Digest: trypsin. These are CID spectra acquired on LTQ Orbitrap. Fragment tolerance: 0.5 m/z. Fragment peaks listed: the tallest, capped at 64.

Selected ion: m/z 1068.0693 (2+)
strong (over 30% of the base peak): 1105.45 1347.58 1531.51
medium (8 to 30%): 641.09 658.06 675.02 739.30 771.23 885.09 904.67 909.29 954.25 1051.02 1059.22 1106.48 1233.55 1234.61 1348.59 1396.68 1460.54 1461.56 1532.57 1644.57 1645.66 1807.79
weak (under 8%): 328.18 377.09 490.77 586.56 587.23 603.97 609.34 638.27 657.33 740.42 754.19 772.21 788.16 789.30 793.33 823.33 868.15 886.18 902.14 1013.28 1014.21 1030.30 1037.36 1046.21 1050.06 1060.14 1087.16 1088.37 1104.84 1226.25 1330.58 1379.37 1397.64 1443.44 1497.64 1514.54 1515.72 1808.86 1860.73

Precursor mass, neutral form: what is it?
2134.124 Da, the result of (m/z minus 1.00728) times 2.

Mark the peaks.
377.09 is y3 +TEK; 638.27 is y5 +C[Carbamidomethyl]T; 739.30 is y6 +T; 909.29 is y8 +GI; 1105.45 is y10 +PV; 1233.55 is y11 +K; 1347.58 is y12 +N; 1460.54 is y13 +L; 1531.51 is y14 +A; 1644.57 is y15 +I; 1807.79 is y16 +Y; 904.67 is y16^2; 954.25 is y17^2 +V; 328.18 is b3 +NNV; 675.02 is b6 +YIA; 788.16 is b7 +L; 1030.30 is b9 +NK; 1396.68 is b13; 1497.64 is b14 +T; 1330.58 is y12-NH3; 587.23 is b5-NH3; 657.33 is b6-H2O; 658.06 is b6-NH3; 771.23 is b7-NH3; 1059.22 is precursor-H2O^2; 740.42 is y6 M+1; 772.21 is b7-NH3 M+1; 789.30 is b7 M+1; 1106.48 is y10 M+1; 1234.61 is y11 M+1; 1348.59 is y12 M+1; 1397.64 is b13 M+1; 1461.56 is y13 M+1; 1532.57 is y14 M+1; 1645.66 is y15 M+1; 1808.86 is y16 M+1

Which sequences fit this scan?
NNVYIALNKPVGITC[Carbamidomethyl]TTEK - 99%

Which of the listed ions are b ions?
b3, b6, b7, b9, b13 and b14.

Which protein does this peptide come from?
Pseudouridine synthase (C8U37_11830, A0A2T5IEI8), residues 58 to 76.

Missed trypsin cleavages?
No.